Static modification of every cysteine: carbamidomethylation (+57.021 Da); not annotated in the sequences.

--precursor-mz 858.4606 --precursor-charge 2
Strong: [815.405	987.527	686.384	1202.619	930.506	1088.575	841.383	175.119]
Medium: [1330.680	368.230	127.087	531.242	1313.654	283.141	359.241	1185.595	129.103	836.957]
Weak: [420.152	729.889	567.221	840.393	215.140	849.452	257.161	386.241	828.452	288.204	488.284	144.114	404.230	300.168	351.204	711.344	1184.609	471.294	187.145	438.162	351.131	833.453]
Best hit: LTK[+43.0058]QNTGPFPTEAIR (75%) / [+43.0058]-LTKQNTGPFPTEAIR (15%)
From protein: Bifunctional chorismate mutase/prephenate dehydratase (pheA, A0A0S4KV36)
Location: 94-108
What each peak is for the first candidate:
- y1, 175.119
- y2, 288.204
- y3, 359.241
- y4, 488.284
- y6, 686.384
- y7, 833.453
- y8, 930.506
- y9, 987.527
- y10, 1088.575
- y11, 1202.619
- y12, 1330.680
- b2, 215.140
- b3, 386.241
- y11-H2O, 1184.609
- y11-NH3, 1185.595
- y12-NH3, 1313.654
- b3-H2O, 368.230
- a2, 187.145
- precursor-H2O²⁺, 849.452
- internal K[+43.0058]Q, 300.168

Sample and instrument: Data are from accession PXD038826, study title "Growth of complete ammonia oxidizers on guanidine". The sample was obtained from Candidatus Nitrospira inopinata. Peptides were produced with trypsin as the protease. The mass spectrometer used was Q Exactive HF, with HCD as the fragmentation method.